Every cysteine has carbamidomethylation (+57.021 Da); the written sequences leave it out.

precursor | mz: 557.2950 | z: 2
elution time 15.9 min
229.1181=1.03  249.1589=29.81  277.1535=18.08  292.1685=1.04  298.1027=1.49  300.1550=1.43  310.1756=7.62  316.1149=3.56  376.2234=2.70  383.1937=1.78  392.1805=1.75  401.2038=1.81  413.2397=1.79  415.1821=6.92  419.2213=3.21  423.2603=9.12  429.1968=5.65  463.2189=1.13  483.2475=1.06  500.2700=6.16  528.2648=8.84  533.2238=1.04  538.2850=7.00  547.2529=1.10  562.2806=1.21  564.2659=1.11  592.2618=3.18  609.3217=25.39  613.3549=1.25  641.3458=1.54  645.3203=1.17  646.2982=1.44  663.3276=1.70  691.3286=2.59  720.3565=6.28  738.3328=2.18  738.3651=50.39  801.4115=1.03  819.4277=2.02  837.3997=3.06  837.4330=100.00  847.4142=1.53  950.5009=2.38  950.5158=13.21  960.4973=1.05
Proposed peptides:
  YLVEADLYK (prob. 0.99)
Explained intensity: 87%
Species: Saccharomyces cerevisiae
Neutral mass: 1112.575 Da
Explained peaks: 310.1756 y2, 423.2603 y3, 538.2850 y4, 609.3217 y5, 738.3651 y6, 837.4330 y7, 419.2213 y7++, 950.5158 y8, 277.1535 b2, 376.2234 b3, 691.3286 b6, 720.3565 y6-H2O, 819.4277 y7-H2O, 249.1589 a2, 229.1181 internal VE, 298.1027 internal EAD-H2O, 300.1550 internal VEA, 316.1149 internal EAD, 392.1805 internal DLY, 413.2397 internal LVEA, 415.1821 internal VEAD, 429.1968 internal EADL, 463.2189 internal ADLY

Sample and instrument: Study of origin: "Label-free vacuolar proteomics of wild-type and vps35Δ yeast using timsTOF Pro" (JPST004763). Sample species: Saccharomyces cerevisiae. The sample: strain: BY4741; material: isolated vacuoles; genotype: wild type; time: stationary phase. The digestion used trypsin. MS instrument: timsTOF Pro.